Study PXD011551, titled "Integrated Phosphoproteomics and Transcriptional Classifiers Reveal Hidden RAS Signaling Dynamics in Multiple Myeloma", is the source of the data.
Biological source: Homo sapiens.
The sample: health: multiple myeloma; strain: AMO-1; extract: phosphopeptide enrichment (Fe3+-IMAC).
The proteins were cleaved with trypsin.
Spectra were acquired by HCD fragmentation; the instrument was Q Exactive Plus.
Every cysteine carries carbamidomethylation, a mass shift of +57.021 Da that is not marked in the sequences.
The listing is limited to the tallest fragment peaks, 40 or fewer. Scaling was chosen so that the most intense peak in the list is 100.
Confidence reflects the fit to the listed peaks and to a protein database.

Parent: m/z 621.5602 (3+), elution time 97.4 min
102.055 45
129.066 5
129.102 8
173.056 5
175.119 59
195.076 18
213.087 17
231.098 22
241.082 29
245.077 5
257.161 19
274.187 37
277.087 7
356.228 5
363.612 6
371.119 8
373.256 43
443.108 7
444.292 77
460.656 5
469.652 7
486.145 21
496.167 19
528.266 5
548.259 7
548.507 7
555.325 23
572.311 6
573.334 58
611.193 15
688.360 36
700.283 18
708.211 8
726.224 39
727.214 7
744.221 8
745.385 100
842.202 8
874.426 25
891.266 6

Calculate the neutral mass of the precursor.
By the relation M = (m/z − 1.00728) × 3, M is 1861.659 Da.

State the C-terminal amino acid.
Arginine (R)

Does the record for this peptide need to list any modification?
Affirmative: phosphorylation on S4 and oxidation on M8.

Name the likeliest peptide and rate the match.
EEAS[Phospho]DDDM[Oxidation]EGDEAVVR [very high]

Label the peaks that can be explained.
ion	m/z
a1	102.06
internal GD	173.06
y1	175.12
a2	231.10
b2-H2O	241.08
internal DE	245.08
y2-NH3	257.16
y2	274.19
internal M[Oxidation]E	277.09
y3-NH3	356.23
y3	373.26
y4	444.29
y5-H2O	555.33
y5	573.33
y6	688.36
y7	745.39
b7	842.20
y8	874.43
b8-H3PO4	891.27

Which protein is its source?
U5 small nuclear ribonucleoprotein 200 kDa helicase (SNRNP200, O75643), residues 222 to 237.

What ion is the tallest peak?
m/z 745.385 is due to y7, that is, the last 7 residues (GDEAVVR), charge 1+.

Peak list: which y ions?
y1, y2, y3, y4, y5, y6, y7 and y8.

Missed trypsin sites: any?
No.